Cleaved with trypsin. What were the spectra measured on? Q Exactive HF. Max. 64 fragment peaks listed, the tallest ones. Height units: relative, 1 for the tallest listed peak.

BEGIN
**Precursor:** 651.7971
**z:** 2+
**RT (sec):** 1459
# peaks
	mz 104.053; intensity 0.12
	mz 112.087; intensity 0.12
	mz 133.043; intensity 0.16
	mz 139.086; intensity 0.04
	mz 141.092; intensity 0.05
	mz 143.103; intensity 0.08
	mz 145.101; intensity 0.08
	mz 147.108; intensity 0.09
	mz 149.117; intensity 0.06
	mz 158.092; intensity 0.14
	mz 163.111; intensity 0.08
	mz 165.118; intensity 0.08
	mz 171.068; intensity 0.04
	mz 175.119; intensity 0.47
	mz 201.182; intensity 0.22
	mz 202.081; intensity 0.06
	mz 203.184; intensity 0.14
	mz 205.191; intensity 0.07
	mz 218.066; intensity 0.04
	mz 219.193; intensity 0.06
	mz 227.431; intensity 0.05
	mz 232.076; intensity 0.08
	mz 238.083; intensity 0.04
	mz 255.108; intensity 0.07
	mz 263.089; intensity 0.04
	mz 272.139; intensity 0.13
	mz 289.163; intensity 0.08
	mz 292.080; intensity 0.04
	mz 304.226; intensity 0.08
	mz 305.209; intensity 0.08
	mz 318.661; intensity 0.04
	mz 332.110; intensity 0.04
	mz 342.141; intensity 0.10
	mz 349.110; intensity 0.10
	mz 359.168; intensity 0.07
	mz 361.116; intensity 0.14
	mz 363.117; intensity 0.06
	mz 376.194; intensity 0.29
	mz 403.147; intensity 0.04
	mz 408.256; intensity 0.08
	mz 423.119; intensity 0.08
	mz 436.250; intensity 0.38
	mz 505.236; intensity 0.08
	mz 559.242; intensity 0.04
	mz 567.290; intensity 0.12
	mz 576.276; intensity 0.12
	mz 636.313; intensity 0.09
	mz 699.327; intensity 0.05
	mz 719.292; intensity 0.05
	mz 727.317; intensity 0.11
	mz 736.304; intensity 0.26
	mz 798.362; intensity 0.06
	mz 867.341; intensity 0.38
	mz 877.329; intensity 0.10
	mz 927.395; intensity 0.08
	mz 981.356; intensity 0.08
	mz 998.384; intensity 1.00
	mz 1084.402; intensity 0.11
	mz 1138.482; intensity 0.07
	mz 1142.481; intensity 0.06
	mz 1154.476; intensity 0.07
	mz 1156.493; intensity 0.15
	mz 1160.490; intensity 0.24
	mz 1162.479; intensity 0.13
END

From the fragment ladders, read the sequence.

Converting the precursor at m/z 651.7971 (2+) to neutral mass gives 1301.580 Da.

Series: y; read from: C-terminus; start: water plus a proton (19.018):
y1 175.119: +156.101 = R
y2 289.163: +114.044 = N
y3 376.194: +87.031 = S
y4 505.236: +129.042 = E
y5 576.276: +71.040 = A
y6 736.304: +160.028 = C(+57.02)
y7 867.341: +131.037 = M
MH+ exceeds the last y ion by 435.25, corresponding to M with the terminal +304.21

Beginning at a proton (1.007), read the b ions from the N-terminus:
b1 436.250: +435.243 = M with the terminal +304.21
b2 567.290: +131.040 = M
b3 727.317: +160.027 = C(+57.02)
b4 798.362: +71.045 = A
b5 927.395: +129.033 = E
Last b ion to whole peptide (MH+, less water): 357.18 = an unassigned stretch

Matched to [iTRAQ8plex]-MMC[Carbamidomethyl]AESNR, 1301.583 Da calc.

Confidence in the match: confident, 99%
Assignments: imm(M) (104.053), imm(R-NH3) (112.087), imm(C(cam)) (133.043), y1-NH3 (158.092), y1 (175.119), y2-NH3 (272.139), y2 (289.163), y3-NH3 (359.168), internal C[Carbamidomethyl]AE (361.116), internal MC[Carbamidomethyl]A (363.117), y3 (376.194), a1 (408.256), b1 (436.250), y4 (505.236), y5-NH3 (559.242), b2 (567.290), y5 (576.276), a3 (699.327), b3 (727.317), y6 (736.304), b4 (798.362), y7 (867.341), b5 (927.395)